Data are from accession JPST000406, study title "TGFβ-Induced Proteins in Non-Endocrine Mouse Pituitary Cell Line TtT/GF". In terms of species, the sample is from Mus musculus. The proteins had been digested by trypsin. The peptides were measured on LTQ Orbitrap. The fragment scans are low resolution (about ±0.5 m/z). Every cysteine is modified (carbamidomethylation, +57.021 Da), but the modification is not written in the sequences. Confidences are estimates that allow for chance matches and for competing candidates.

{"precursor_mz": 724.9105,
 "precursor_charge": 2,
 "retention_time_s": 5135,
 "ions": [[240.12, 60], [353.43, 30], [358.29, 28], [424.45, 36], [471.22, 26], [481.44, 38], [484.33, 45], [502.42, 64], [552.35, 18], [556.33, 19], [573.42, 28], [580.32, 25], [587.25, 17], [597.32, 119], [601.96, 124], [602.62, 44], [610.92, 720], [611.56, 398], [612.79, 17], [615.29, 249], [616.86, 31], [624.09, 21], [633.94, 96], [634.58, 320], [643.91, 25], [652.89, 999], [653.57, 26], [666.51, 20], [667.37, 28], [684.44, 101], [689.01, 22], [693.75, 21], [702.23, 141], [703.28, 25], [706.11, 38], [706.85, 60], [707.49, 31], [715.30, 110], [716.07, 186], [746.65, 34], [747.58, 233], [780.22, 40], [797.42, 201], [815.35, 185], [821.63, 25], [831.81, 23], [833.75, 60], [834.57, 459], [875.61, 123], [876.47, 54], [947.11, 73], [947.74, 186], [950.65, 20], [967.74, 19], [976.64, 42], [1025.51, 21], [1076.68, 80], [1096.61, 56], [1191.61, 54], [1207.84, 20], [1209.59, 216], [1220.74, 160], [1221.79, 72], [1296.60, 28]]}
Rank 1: GSPMEISLPIALSK(+6.02)
Match probability: 99%
Competing matches: none
Modifications: a heavy SILAC label on K14
Elemental formula: C58[13C]6H111N15O20S
Theoretical neutral mass: 1447.8052 Da
Bonds covered: 10 of 13
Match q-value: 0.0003
Source protein: Leukotriene A-4 hydrolase (Lta4h, P24527)
Peak assignments: 240.12: y2, 353.43: y3, 424.45: y4, 484.33: b5-H2O, 597.32: b6-H2O, 615.29: b6, 634.58: y6, 652.89: y12++, 684.44: b7-H2O, 702.23: b7, 703.28: b7 iso1, 716.07: precursor-H2O++, 747.58: y7, 797.42: b8-H2O, 815.35: b8, 834.57: y8, 947.74: y9, 1025.51: b10, 1076.68: y10, 1096.61: b11, 1191.61: b12-H2O, 1209.59: b12, 1296.60: b13